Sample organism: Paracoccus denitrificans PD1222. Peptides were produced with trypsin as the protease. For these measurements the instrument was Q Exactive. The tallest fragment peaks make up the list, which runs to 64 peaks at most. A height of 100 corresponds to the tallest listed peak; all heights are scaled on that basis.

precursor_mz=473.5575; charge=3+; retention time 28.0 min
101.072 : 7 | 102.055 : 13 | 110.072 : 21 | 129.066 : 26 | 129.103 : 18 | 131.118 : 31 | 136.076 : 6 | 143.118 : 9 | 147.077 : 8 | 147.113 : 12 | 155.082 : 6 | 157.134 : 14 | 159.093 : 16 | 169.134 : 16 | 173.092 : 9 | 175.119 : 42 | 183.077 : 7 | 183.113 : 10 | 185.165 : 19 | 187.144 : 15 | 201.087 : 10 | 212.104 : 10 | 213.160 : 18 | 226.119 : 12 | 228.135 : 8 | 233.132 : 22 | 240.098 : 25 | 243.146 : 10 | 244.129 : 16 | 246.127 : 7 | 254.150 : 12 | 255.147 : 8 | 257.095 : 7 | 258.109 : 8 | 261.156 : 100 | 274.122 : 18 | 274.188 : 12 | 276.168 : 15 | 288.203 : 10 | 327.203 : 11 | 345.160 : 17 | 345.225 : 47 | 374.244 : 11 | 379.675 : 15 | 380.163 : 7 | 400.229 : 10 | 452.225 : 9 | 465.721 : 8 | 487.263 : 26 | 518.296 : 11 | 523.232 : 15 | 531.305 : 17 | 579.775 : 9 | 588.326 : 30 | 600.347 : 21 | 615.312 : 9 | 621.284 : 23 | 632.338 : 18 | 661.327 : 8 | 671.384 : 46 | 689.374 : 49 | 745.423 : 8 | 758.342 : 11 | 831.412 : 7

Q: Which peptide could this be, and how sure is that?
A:
  M[+15.9949]LIDATHSEETR | 0.99

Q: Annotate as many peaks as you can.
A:
102.055: immonium E
110.072: immonium H
175.119: y_1
233.132: a_2
276.168: y_2
379.675: y_6^2
452.225: precursor-64^3
465.721: y_8^2
523.232: y_9^2
579.775: y_10^2
621.284: y_5
661.327: b_6
758.342: y_6

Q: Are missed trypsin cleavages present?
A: Zero missed sites.

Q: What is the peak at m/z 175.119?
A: The ion y_1 accounts for m/z 175.119: the last residue (R), charge 1+.